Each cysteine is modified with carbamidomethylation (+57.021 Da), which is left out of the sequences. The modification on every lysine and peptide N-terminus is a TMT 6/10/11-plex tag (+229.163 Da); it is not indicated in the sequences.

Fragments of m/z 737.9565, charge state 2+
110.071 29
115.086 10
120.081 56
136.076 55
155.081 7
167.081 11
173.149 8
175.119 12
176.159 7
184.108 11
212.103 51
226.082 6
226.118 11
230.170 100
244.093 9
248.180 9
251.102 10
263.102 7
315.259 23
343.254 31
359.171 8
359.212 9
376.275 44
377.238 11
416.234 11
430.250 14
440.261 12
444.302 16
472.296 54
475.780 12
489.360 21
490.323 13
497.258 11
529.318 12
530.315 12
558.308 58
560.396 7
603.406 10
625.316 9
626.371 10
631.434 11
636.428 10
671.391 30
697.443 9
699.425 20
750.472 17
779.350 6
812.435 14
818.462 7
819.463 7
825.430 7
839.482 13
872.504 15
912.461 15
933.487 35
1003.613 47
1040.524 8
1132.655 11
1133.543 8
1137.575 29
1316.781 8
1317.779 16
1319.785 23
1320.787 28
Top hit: IEPGVNFLK, secure
Modified residues: only the fixed ones
Elemental formula: C64[13C]8H117N13[15N]2O17
Calculated mass: 1473.8961 Da
Precursor mass error: +1.6 ppm
Explained intensity: 37%
Cleavages seen: 7 of 8
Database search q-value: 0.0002
Protein: Vesicular integral-membrane protein VIP36 (Lman2, Q9DBH5)
Species: Mus musculus
Ions assigned:
110.071 29 ?
115.086 10 ?
120.081 56 immonium F
136.076 55 ?
155.081 7 ?
167.081 11 ?
173.149 8 ?
175.119 12 ?
176.159 7 ?
184.108 11 ?
212.103 51 ?
226.082 6 ?
226.118 11 ?
230.170 100 tag ion
244.093 9 ?
248.180 9 ?
251.102 10 ?
263.102 7 ?
315.259 23 a1
343.254 31 b1
359.171 8 ?
359.212 9 ?
376.275 44 y1
377.238 11 ?
416.234 11 ?
430.250 14 ?
440.261 12 ?
444.302 16 a2
472.296 54 b2
475.780 12 ?
489.360 21 y2
490.323 13 ?
497.258 11 ?
529.318 12 ?
530.315 12 ?
558.308 58 ?
560.396 7 ?
603.406 10 ?
625.316 9 ?
626.371 10 b4
631.434 11 ?
636.428 10 y3
671.391 30 ?
697.443 9 ?
699.425 20 ?
750.472 17 y4
779.350 6 ?
812.435 14 ?
818.462 7 ?
819.463 7 ?
825.430 7 ?
839.482 13 b6
872.504 15 ?
912.461 15 ?
933.487 35 ?
1003.613 47 y7
1040.524 8 ?
1132.655 11 y8
1133.543 8 ?
1137.575 29 ?
1316.781 8 ?
1317.779 16 ?
1319.785 23 ?
1320.787 28 ?

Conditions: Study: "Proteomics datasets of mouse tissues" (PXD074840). The biological material was derived from Mus musculus. Sample conditions: strain: C57BL/6N; sex: male and female mixed in TMT set. The digest was prepared with trypsin. Fragmentation: HCD; instrument: Orbitrap Exploris 240.